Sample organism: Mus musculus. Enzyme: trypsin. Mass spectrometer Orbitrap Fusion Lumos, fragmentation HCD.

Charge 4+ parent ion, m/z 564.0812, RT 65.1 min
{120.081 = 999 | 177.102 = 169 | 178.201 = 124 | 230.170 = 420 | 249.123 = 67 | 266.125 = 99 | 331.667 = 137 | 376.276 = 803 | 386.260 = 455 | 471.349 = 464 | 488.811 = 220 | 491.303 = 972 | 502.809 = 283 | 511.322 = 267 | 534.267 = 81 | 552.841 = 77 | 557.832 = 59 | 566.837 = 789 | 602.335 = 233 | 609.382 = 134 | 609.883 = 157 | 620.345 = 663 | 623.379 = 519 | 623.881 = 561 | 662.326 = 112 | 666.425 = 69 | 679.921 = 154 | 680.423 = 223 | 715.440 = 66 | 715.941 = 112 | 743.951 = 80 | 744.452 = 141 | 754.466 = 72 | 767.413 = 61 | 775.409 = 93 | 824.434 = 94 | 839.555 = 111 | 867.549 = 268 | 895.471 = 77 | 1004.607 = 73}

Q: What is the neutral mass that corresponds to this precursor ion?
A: 2252.296 Da. Working: subtract the proton mass 1.00728 from the m/z, then multiply by 4.

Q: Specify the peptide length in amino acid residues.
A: Its length is 16 residues.

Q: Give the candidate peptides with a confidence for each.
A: {"LK(+229.16)PEGLHQLLAGFEDK(+229.16)": 0.99}

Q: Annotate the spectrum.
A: Imm-F at 120.081, cleaved tag at 230.170, HQ internal at 266.125, y1 at 376.276, b2 at 471.349, y2 at 491.303, b7^2 at 502.809, PEGLH internal at 534.267, b8-H2O^2 at 557.832, b8^2 at 566.837, y3-H2O at 602.335, y3 at 620.345, b9^2 at 623.379, b9^2 13C at 623.881, PEGLHQ internal at 662.326, b10^2 at 679.921, b4-NH3 at 680.423, b11^2 at 715.440, b11^2 13C at 715.941, b12^2 at 743.951, b12^2 13C at 744.452, b5 at 754.466, y4 at 767.413, y5 at 824.434, a6 at 839.555, b6 at 867.549, y6 at 895.471, b7 at 1004.607

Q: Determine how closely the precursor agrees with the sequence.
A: m/z calculated: 564.0806. Resulting error: +1.0 ppm.

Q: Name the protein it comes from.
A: Inosine triphosphate pyrophosphatase (Itpa, Q9D892), residues 95 to 110.